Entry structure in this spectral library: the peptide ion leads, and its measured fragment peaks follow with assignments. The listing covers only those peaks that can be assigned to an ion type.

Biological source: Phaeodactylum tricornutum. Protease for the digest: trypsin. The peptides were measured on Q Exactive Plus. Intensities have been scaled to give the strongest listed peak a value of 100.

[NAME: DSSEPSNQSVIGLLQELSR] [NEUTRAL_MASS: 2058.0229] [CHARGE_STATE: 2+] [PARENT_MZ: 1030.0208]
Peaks
175.070: 4 = a2; 175.118: 10 = y1; 185.055: 4 = b2-18; 185.091: 7 = PS internal; 199.071: 7 = SE-18 internal
202.082: 2 = SN internal; 203.065: 8 = b2; 217.081: 5 = SE internal; 227.102: 2 = EP internal; 243.107: 4 = NQ internal
262.150: 13 = y2; 272.087: 12 = b3-18; 281.124: 6 = PSN-18 internal; 290.096: 3 = b3; 299.134: 12 = PSN internal
375.234: 12 = y3; 401.128: 7 = b4-18; 419.142: 3 = b4; 427.192: 19 = PSNQ internal; 504.274: 15 = y4
514.225: 7 = PSNQS internal; 613.288: 6 = PSNQSV internal; 615.309: 3 = y5-17; 632.334: 23 = y5; 717.264: 4 = b7
745.418: 37 = y6; 811.947: 4 = y15-18^2; 812.443: 6 = y15-17^2; 820.949: 20 = y15^2; 827.311: 2 = b8-18
828.297: 6 = b8-17; 845.328: 5 = b8; 858.502: 10 = y7; 915.523: 100 = y8; 1127.678: 34 = y10
1214.707: 56 = y11; 1325.740: 6 = y12-17; 1342.769: 21 = y12; 1456.819: 11 = y13; 1543.834: 10 = y14
1623.866: 6 = y15-17; 1640.892: 43 = y15
$$$$
Posterior probability: 99%

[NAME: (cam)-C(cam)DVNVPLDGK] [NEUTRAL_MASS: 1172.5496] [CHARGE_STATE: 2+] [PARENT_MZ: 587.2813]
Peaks
84.081: 42 = Imm-K-17; 86.097: 100 = Imm-L/I; 88.039: 9 = Imm-D; 129.102: 77 = y1-18; 130.086: 19 = y1-17
133.043: 40 = Imm-C(cam); 147.112: 24 = y1; 186.123: 12 = y2-18; 187.107: 16 = y2-17; 204.134: 42 = y2
218.059: 10 = b1; 319.160: 30 = y3; 326.171: 18 = PLD internal; 333.085: 57 = b2; 432.153: 21 = b3
511.285: 12 = y5-18; 529.296: 91 = y5; 546.198: 14 = b4; 628.358: 11 = y6; 742.409: 15 = y7
841.477: 10 = y8
$$$$
Posterior probability: 85%

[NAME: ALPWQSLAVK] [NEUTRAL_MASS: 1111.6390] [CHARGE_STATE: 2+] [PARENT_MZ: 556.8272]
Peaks
84.045: 6 = Imm-Q-17; 84.081: 15 = Imm-K-17; 86.097: 100 = Imm-L/I; 101.071: 6 = Imm-Q; 129.102: 28 = y1-18
130.086: 16 = y1-17; 147.112: 34 = y1; 157.133: 68 = a2; 159.091: 8 = Imm-W; 173.128: 6 = SL-28 internal
183.113: 4 = SL-18 internal; 185.128: 19 = b2; 201.123: 5 = SL internal; 246.180: 7 = y2; 256.144: 33 = PW-28 internal
272.159: 5 = SLA internal; 284.138: 28 = PW internal; 315.143: 4 = WQ internal; 317.217: 7 = y3; 400.219: 7 = QSLA internal
412.196: 17 = PWQ internal; 416.240: 3 = y7^2; 430.299: 4 = y4; 464.765: 62 = y8^2; 499.226: 8 = PWQS internal
517.333: 15 = y5; 612.311: 6 = PWQSL internal; 627.378: 5 = y6-18; 628.365: 12 = y6-17; 645.391: 33 = y6
665.336: 4 = b6-18; 683.347: 11 = b6; 831.469: 35 = y7; 928.522: 18 = y8
$$$$
Posterior probability: 99%